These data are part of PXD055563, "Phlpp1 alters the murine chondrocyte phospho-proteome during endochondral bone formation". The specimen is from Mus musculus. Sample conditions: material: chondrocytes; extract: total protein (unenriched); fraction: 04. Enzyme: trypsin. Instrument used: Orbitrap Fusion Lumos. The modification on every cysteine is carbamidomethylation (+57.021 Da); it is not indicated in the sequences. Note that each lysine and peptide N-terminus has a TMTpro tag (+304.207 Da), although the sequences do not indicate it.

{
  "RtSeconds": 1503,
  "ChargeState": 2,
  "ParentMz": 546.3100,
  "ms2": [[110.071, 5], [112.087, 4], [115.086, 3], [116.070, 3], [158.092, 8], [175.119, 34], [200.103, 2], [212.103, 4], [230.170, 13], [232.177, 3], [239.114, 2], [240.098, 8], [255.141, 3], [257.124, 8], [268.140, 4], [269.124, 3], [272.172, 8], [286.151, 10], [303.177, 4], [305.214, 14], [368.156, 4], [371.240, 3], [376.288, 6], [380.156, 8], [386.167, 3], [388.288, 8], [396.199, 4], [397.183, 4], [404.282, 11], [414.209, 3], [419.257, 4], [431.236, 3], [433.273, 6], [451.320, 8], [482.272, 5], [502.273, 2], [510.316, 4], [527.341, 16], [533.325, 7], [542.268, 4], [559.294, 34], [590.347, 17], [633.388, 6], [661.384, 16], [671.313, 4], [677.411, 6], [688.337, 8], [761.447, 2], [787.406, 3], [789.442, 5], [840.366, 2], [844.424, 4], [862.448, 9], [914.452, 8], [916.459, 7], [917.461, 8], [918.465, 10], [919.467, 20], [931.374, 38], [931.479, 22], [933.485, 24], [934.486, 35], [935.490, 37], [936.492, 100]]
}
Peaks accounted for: 175.119 -> y1, 303.177 -> y2, 431.236 -> y3, 502.273 -> y4, 559.294 -> y5, 688.337 -> y6, 404.282 -> b1, 533.325 -> b2, 590.347 -> b3, 661.384 -> b4, 789.442 -> b5, 158.092 -> y1-NH3, 286.151 -> y2-NH3, 414.209 -> y3-NH3, 542.268 -> y5-NH3, 671.313 -> y6-NH3, 376.288 -> a1, 633.388 -> a4, 761.447 -> a5, 257.124 -> internal-GAQ, 386.167 -> internal-EGAQ, 112.087 -> R-NH3 immonium, 305.214 -> intact tag
Proposed peptides: {"VEGAQQR": 0.99}
Modified residues: only the fixed ones | Chemical formula: C39[13C]7H79N13[15N]2O15 | Precursor mass error: -0.1 ppm | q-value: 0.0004 | Protein: Proton-transporting V-type ATPase complex assembly regulator TMEM9 (Tmem9, Q9CR23) | Precursor neutral mass: 1090.605 Da | Residues the ladder does not order: none